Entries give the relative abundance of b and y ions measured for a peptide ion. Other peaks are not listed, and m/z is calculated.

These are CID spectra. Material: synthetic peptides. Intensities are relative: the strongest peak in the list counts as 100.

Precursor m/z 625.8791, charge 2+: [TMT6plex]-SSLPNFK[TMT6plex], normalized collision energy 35
317.202 8 b1
367.724 2 y4 2+
376.276 17 y1
404.234 31 b2
517.318 46 b3
523.344 10 y2
637.387 5 y3
728.414 6 b5
734.440 100 y4
847.524 13 y5
875.482 6 b6
934.556 12 y6

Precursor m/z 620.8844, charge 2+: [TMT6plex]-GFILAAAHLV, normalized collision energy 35
368.229 4 y3
439.266 1 y4
505.803 100 b8 2+
510.303 1 y5
547.344 1 b3
562.345 68 b9 2+
660.428 2 b4
731.465 5 b5
802.502 8 b6
873.540 39 b7
1010.598 2 b8

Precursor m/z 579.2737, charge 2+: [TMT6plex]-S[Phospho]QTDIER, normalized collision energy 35
175.119 17 y1
304.162 6 y2
317.164 2 y5 2+
381.193 1 y6 2+
397.169 15 b1
417.246 100 y3
525.227 4 b2
532.273 15 y4
626.275 2 b3
633.320 9 y5
741.302 54 b4
761.379 22 y6
854.386 11 b5
983.428 18 b6

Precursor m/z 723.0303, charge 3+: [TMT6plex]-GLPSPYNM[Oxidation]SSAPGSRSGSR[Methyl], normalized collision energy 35
287.192 20 b1
288.664 3 y5 2+
332.180 4 y6 2+
333.188 3 y3
360.691 1 y7 2+
400.276 59 b2
409.217 17 y8 2+
420.220 6 y4
444.736 13 y9 2+
488.252 11 y10 2+
497.328 3 b3
531.768 6 y11 2+
576.321 1 y5
584.361 47 b4
605.286 3 y12 2+
662.307 4 y13 2+
663.353 2 y6
681.413 5 b5
743.839 9 y14 2+
792.365 9 y15 2+
817.427 12 y8
835.881 3 y16 2+
844.477 19 b6
874.435 5 b15 2+
884.408 100 y17 2+
888.465 4 y9
917.951 2 b16 2+
940.950 6 y18 2+
946.462 1 b17 2+
958.520 29 b7
975.497 33 y10
989.978 13 b18 2+
1062.529 3 y11
1105.555 2 b8
1192.587 2 b9
1279.619 2 b10
1350.656 5 b11

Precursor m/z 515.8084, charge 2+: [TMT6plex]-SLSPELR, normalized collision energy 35
175.119 10 y1
288.203 87 y2
317.202 6 b1
430.286 11 b2
517.318 1 b3
601.330 4 y5
714.414 5 y6
743.414 100 b5
856.498 10 b6

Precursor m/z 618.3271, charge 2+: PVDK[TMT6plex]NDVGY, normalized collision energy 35
182.081 2 y1
197.128 6 b2
239.103 5 y2
312.155 16 b3
335.210 11 b4 2+
338.171 7 y3
392.232 25 b5 2+
449.745 100 b6 2+
453.198 2 y4
499.279 63 b7 2+
520.267 4 y7 2+
527.790 36 b8 2+
567.241 3 y5
569.801 3 y8 2+
669.413 31 b4
783.456 12 b5
898.483 24 b6
924.499 12 y6
997.552 5 b7
1039.526 28 y7
1054.573 1 b8
1138.594 3 y8

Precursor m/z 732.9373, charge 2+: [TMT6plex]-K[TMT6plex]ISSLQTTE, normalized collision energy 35
249.108 1 y2
350.156 3 y3
437.792 8 b4 2+
478.214 1 y4
494.334 15 b5 2+
558.363 100 b6 2+
587.428 24 b1
608.887 73 b7 2+
659.411 54 b8 2+
700.512 11 b2
787.544 4 b3
874.576 5 b4
878.447 1 y8
987.660 16 b5
1115.719 16 b6
1216.767 3 b7

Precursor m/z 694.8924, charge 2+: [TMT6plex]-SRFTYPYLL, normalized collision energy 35
245.186 2 y2
361.213 1 b4 2+
442.745 7 b5 2+
473.303 4 b2
491.271 20 b6 2+
505.302 7 y4
572.803 90 b7 2+
620.372 4 b3
629.345 100 b8 2+
668.365 4 y5
721.419 3 b4
884.483 21 b5
1072.583 1 y8
1144.599 27 b7
1257.683 3 b8

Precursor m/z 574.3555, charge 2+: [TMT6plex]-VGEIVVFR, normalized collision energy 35
175.119 20 y1
260.666 1 y4 2+
322.187 7 y2
329.239 29 b1
386.260 9 b2
421.256 7 y3
515.303 60 b3
520.324 11 y4
628.387 54 b4
633.408 57 y5
727.455 100 b5
762.451 7 y6
819.472 96 y7
826.524 98 b6
973.592 42 b7

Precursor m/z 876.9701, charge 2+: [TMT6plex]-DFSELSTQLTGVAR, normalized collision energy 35
345.197 49 b1
402.246 8 y4
492.266 22 b2
503.294 13 y5
579.298 25 b3
616.378 19 y6
631.341 1 y12 2+
708.340 100 b4
744.436 17 y7
821.424 68 b5
845.484 47 y8
908.456 33 b6
932.516 76 y9
1009.504 13 b7
1045.600 87 y10
1137.562 33 b8
1174.643 33 y11
1250.647 25 b9
1261.675 55 y12
1351.694 13 b10
1408.716 85 b11
1507.784 14 b12
1578.821 20 b13

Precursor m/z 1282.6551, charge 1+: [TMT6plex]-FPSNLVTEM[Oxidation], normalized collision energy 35
377.239 5 b1
495.212 1 y4
561.323 3 b3
675.366 17 b4
788.450 43 b5
887.519 78 b6
906.424 25 y8
988.567 32 b7
1117.609 100 b8

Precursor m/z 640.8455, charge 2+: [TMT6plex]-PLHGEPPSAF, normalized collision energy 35
382.219 1 b5 2+
421.208 4 y4
430.745 13 b6 2+
440.307 3 b2
479.271 4 b7 2+
518.261 82 y5
522.787 9 b8 2+
558.306 16 b9 2+
577.366 10 b3
634.387 2 b4
704.325 2 y7
763.430 100 b5
841.384 1 y8
860.483 5 b6

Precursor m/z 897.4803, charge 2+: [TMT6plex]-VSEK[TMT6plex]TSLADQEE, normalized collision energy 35
329.239 2 b1
416.271 2 b2
545.313 3 b3
545.829 6 b6 2+
602.371 9 b7 2+
637.890 10 b8 2+
695.403 100 b9 2+
704.310 2 y6
759.432 21 b10 2+
823.954 35 b11 2+
1003.619 2 b5
1090.651 1 b6
1203.735 2 b7
1249.647 3 y9
1274.772 2 b8
1389.799 4 b9
1465.722 2 y11